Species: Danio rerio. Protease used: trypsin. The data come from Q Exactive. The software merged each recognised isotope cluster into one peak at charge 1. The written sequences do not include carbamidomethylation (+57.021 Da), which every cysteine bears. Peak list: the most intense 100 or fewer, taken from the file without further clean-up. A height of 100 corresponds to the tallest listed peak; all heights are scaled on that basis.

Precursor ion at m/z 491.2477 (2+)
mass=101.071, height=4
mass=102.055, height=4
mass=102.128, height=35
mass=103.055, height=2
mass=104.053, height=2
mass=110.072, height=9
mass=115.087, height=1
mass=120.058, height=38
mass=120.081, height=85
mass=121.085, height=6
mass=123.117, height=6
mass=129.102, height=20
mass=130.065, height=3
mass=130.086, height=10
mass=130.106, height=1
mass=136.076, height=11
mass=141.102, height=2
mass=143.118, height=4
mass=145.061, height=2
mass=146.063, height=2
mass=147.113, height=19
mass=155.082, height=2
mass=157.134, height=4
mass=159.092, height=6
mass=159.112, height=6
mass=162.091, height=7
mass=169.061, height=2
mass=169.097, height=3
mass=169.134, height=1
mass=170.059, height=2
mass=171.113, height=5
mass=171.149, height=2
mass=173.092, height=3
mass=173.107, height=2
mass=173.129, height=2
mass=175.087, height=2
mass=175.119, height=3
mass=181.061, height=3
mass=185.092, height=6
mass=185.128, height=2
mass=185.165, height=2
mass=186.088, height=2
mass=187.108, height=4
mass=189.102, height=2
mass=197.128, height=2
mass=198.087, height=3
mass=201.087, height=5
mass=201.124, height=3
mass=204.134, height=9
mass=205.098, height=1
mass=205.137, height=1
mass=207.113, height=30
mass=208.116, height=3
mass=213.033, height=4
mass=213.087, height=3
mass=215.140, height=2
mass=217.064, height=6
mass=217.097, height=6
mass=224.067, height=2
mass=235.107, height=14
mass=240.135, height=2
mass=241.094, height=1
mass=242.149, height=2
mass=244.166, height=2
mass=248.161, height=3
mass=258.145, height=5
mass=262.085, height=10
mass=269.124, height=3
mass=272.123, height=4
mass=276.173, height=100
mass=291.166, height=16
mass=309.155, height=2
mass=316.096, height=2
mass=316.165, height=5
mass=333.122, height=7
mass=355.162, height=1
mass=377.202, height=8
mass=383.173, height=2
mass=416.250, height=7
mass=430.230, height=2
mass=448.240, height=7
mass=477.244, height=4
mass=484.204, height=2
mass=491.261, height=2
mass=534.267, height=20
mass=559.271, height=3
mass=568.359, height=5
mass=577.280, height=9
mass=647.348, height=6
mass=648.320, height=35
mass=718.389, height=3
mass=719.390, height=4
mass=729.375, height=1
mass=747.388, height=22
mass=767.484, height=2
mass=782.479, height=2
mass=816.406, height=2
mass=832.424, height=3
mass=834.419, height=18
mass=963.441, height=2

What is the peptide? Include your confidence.
FSVAEATEK (0.99)

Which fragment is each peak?
102.055 (immonium E), 120.081 (immonium F), 121.085 (immonium F iso1), 129.102 (y1-H2O), 130.086 (y1-NH3), 130.106 (y1-H2O iso1), 147.113 (y1), 207.113 (a2), 208.116 (a2 iso1), 217.097 (b2-H2O), 235.107 (b2), 258.145 (y2-H2O), 272.123 (AEA internal), 316.165 (b3-H2O), 377.202 (y3), 430.230 (y4-H2O), 448.240 (y4), 559.271 (y5-H2O), 577.280 (y5), 648.320 (y6), 729.375 (y7-H2O), 747.388 (y7), 816.406 (y8-H2O), 834.419 (y8)

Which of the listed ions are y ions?
y1, y3, y4, y5, y6, y7 and y8.

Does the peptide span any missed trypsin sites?
Missed cleavages: none.

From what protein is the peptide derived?
Plectin isoform X1 (plecb, A0A8M9PDC8), residues 5707 to 5715.

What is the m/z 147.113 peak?
m/z 147.113 corresponds to y1, i.e. the last residue (K), charge 1+.